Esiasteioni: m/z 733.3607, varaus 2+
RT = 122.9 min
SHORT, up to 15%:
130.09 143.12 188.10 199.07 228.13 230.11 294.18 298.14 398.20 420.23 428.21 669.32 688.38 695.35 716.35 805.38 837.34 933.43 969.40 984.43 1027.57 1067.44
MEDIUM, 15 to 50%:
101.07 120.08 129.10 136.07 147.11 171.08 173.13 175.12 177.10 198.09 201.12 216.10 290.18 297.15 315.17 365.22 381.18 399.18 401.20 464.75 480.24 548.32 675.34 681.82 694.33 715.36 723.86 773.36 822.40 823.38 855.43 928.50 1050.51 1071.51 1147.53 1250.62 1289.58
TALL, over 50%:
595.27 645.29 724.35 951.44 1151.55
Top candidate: QSVTVEQVN(+0.98)DAFK
Confidence: very high, 99%
Mods: deamidation on N9
Chemical formula: C63H100N16O24
Error: -1.9 ppm
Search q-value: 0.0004
Order not fixed by the main ion series: Q1-S2
Annotated peaks: [(147.11, "y1"), (294.18, "y2"), (365.22, "y3"), (480.24, "y4"), (595.27, "y5"), (694.33, "y6"), (822.40, "y7"), (951.44, "y8"), (1050.51, "y9"), (1151.55, "y10"), (1250.62, "y11"), (216.10, "b2"), (315.17, "b3"), (129.10, "y1-H2O"), (130.09, "y1-NH3"), (805.38, "y7-NH3"), (933.43, "y8-H2O"), (198.09, "b2-H2O"), (199.07, "b2-NH3"), (297.15, "b3-H2O"), (298.14, "b3-NH3"), (398.20, "b4-H2O"), (399.18, "b4-NH3"), (101.07, "a1"), (188.10, "a2"), (724.35, "p-H2O^2+"), (173.13, "internal VT-CO"), (201.12, "internal VT"), (228.13, "internal QV"), (120.08, "imm(F)")]

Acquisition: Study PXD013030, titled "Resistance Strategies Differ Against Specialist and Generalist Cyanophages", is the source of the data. The sample: organism: Synechococcus; treatment: cyanophage infection. Digestion: trypsin. Acquired on Q Exactive with HCD.